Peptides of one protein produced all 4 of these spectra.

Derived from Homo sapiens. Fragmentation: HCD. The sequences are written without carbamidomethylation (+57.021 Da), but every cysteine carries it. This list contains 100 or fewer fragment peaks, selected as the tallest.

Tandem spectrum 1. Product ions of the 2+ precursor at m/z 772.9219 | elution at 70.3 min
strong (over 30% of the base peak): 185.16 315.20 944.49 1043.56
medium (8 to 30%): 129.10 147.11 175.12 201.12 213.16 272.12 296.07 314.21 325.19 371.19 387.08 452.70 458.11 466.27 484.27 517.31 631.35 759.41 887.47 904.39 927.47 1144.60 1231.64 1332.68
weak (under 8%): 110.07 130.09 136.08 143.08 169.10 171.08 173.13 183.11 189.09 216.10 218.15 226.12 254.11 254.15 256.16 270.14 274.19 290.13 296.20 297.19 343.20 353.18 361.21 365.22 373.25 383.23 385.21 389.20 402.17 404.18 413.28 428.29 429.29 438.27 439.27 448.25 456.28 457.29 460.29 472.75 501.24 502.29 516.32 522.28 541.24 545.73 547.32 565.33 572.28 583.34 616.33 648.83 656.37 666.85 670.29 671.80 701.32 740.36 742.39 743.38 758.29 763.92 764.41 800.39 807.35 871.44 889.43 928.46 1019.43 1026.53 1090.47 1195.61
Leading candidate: LVTSTVGQQNGSVVR
P(correct): 0.99
Marked peaks: 171.08: int. TS-H2O; 173.13: int. VT-CO; 175.12: y1; 183.11: int. VT-H2O; 185.16: a2; 189.09: int. TS; 201.12: int. VT; 213.16: b2; 272.12: int. TST-H2O; 274.19: y2; 290.13: int. TST; 296.20: b3-H2O; 314.21: b3; 343.20: int. GSVV; 373.25: y3; 383.23: b4-H2O; 389.20: int. VTST; 460.29: y4; 472.75: y9++; 484.27: b5-H2O; 502.29: b5; 517.31: y5; 522.28: y10++; 583.34: b6-H2O; 616.33: y12++; 631.35: y6; 666.85: y13++; 759.41: y7; 763.92: parent-H2O++; 764.41: parent-NH3++; 887.47: y8; 927.47: y9-NH3; 944.49: y9; 1026.53: y10-NH3; 1043.56: y10; 1144.60: y11; 1231.64: y12; 1332.68: y13

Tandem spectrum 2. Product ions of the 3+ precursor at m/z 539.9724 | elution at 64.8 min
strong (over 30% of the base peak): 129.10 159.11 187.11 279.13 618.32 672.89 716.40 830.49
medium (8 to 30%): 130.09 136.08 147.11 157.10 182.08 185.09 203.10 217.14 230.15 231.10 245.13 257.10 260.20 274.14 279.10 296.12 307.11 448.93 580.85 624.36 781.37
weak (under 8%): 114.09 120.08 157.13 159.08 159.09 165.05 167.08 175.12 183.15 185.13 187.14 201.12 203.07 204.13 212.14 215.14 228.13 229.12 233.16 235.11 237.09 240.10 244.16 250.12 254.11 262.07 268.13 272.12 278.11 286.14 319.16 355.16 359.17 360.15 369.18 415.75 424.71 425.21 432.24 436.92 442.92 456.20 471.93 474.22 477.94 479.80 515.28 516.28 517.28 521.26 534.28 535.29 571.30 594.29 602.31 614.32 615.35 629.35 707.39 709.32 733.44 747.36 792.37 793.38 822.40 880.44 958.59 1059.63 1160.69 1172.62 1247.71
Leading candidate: SVSPSTTKPGTTTIIK
P(correct): 0.99
Marked peaks: 129.10: y1-H2O; 130.09: y1-NH3; 147.11: y1; 157.10: int. SP-CO; 159.08: int. GT; 159.11: a2; 167.08: int. SP-H2O; 185.09: int. SP; 187.11: b2; 187.14: y3++; 203.10: int. TT; 212.14: int. TK-H2O; 215.14: int. TI; 230.15: int. TK; 254.11: int. SPS-H2O; 260.20: y2; 268.13: int. PST-H2O; 272.12: int. SPS; 274.14: b3; 286.14: int. PST; 415.75: y8++; 448.93: y13+++; 477.94: y14+++; 479.80: y9++; 515.28: int. PSTTK; 580.85: y11++; 624.36: y12++; 672.89: y13++; 707.39: y14-H2O++; 716.40: y14++; 733.44: y7; 830.49: y8; 958.59: y9; 1059.63: y10; 1160.69: y11; 1247.71: y12

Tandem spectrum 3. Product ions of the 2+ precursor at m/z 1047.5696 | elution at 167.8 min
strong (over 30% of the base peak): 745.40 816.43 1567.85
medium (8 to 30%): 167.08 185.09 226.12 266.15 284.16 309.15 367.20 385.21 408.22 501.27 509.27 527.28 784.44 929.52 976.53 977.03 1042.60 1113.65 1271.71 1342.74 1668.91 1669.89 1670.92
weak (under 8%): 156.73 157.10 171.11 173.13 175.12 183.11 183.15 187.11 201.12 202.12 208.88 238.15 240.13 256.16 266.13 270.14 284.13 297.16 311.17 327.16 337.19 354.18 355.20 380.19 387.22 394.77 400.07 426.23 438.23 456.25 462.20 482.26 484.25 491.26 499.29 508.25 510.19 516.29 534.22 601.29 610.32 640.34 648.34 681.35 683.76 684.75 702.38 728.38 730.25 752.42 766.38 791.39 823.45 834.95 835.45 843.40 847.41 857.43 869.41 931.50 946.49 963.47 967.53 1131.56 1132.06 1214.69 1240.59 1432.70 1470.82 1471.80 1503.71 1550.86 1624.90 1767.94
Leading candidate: AAPSVTPQAGTALLAPFPTQR
P(correct): 0.99
Marked peaks: 157.10: int. PS-CO; 167.08: int. PS-H2O; 173.13: int. VT-CO; 175.12: y1; 183.11: int. VT-H2O; 185.09: int. PS; 187.11: int. SV; 201.12: int. VT; 226.12: int. PQ; 240.13: b3; 266.15: int. PSV-H2O; 284.16: int. PSV; 297.16: int. PQA; 309.15: b4-H2O; 327.16: b4; 354.18: int. PQAG; 355.20: int. APSV; 385.21: int. PSVT; 408.22: b5-H2O; 426.23: b5; 482.26: int. PSVTP; 484.25: y4-NH3; 499.29: a6; 501.27: y4; 509.27: b6-H2O; 527.28: b6; 648.34: y5; 728.38: y6-NH3; 745.40: y6; 784.44: y15++; 816.43: y7; 823.45: b9; 834.95: y16++; 929.52: y8; 963.47: b11-H2O; 967.53: y19-H2O++; 976.53: y19++; 977.03: y19++ 13C; 1042.60: y9; 1113.65: y10; 1214.69: y11; 1271.71: y12; 1342.74: y13; 1470.82: y14; 1550.86: y15-NH3; 1567.85: y15; 1668.91: y16; 1767.94: y17

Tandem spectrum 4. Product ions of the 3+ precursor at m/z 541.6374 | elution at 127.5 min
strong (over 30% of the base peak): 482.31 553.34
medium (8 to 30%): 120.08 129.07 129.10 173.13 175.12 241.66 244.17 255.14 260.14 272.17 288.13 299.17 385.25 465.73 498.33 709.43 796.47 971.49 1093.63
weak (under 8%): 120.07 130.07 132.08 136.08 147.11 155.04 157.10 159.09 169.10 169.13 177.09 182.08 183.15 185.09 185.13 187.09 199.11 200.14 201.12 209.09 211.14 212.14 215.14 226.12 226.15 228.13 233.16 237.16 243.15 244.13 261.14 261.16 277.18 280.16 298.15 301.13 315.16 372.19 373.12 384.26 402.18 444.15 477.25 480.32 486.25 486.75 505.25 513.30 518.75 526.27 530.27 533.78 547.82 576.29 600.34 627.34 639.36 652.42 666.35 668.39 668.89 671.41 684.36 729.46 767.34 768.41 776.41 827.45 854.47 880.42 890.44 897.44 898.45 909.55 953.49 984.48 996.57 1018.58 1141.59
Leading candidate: TWNKPSLSGVAPLPR
P(correct): 0.99
Marked peaks: 129.10: int. GV-CO; 157.10: int. GV; 159.09: immonium W; 169.10: int. AP; 173.13: int. SL-CO; 175.12: y1; 183.15: int. PL-CO; 185.09: int. PS; 201.12: int. SL; 211.14: int. PL; 226.12: int. SGV-H2O; 226.15: int. KP; 228.13: int. GVA; 241.66: y4++; 243.15: int. NK; 244.13: int. SGV; 255.14: y2-NH3; 260.14: a2; 272.17: y2; 277.18: y5++; 288.13: b2; 301.13: int. WN; 315.16: int. SGVA; 385.25: y3; 402.18: b3; 477.25: b9-H2O++; 482.31: y4; 486.25: b9++; 486.75: b9++ 13C; 526.27: int. WNKP; 530.27: b4; 553.34: y5; 652.42: y6; 668.39: y13++; 668.89: y13++ 13C; 709.43: y7; 796.47: y8; 897.44: b8-NH3; 909.55: y9; 953.49: b9-H2O; 971.49: b9; 996.57: y10; 1093.63: y11; 1141.59: b11

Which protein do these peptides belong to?
Host cell factor 1 (HCFC1, P51610).